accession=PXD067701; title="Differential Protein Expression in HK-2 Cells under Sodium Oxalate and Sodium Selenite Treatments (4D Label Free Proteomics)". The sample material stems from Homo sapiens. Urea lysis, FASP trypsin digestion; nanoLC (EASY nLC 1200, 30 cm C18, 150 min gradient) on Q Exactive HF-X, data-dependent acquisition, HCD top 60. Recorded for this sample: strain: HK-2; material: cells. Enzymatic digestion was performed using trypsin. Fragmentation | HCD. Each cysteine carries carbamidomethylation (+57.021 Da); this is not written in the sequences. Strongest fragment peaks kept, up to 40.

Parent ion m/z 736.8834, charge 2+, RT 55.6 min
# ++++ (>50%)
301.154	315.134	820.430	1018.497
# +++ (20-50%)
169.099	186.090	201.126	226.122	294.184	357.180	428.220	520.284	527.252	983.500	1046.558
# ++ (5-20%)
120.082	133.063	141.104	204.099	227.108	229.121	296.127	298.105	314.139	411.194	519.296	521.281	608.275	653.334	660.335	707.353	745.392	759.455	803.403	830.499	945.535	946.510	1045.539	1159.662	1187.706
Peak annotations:
m/z 133.063: y(1)
m/z 204.099: y(2)
m/z 301.154: y(3)
m/z 527.252: y(5)
m/z 820.430: y(8)
m/z 1045.539: y(10)
m/z 186.090: b(2)
m/z 315.134: b(3)
m/z 428.220: b(4)
m/z 653.334: b(6)
m/z 946.510: b(9)
m/z 803.403: y(8)-NH3
m/z 298.105: b(3)-NH3
m/z 411.194: b(4)-NH3
m/z 141.104: int. PA-CO
m/z 169.099: int. PA
m/z 226.122: int. PQ
m/z 227.108: int. PE
m/z 294.184: int. PPV
m/z 357.180: int. NEL
m/z 519.296: int. PQPPV
m/z 520.284: int. PPVPE
Ranked matches:
* ANELPQPPVPEPAN, probability 99%
Monoisotopic mass: 1471.7307 Da | Precursor mass error: +14.6 ppm | Intensity explained: 67% | Bonds covered: 8 of 13 | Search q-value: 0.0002 | Observed mass: 1471.752 Da | Residues whose order the peaks leave open: A1-N2, P5-Q6, P7-V9, P10-E11